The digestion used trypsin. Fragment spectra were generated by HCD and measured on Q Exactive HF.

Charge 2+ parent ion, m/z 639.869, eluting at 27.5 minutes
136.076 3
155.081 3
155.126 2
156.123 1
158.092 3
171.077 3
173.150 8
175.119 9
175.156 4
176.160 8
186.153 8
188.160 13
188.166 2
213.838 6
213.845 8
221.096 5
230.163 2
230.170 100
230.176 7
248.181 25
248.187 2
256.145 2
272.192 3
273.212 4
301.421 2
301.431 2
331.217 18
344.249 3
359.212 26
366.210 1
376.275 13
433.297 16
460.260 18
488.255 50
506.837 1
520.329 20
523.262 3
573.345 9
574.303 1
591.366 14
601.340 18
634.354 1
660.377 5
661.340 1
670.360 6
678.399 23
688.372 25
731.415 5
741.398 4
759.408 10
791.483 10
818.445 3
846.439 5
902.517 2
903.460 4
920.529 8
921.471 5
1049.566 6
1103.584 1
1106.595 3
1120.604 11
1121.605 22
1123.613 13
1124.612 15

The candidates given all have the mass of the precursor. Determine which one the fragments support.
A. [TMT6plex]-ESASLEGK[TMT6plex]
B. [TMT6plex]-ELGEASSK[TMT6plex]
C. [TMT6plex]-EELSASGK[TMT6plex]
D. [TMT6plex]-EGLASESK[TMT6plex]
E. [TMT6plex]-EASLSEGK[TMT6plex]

Select C ([TMT6plex]-EELSASGK[TMT6plex]).

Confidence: near certain
Peak annotations:
m/z 376.275: y1
m/z 433.297: y2
m/z 520.329: y3
m/z 591.366: y4
m/z 678.399: y5
m/z 791.483: y6
m/z 920.529: y7
m/z 359.212: b1
m/z 488.255: b2
m/z 601.340: b3
m/z 688.372: b4
m/z 759.408: b5
m/z 846.439: b6
m/z 903.460: b7
m/z 902.517: y7-H2O
m/z 670.360: b4-H2O
m/z 741.398: b5-H2O
m/z 331.217: a1
m/z 460.260: a2
m/z 573.345: a3
m/z 660.377: a4
m/z 731.415: a5
m/z 818.445: a6
m/z 230.170: intact tag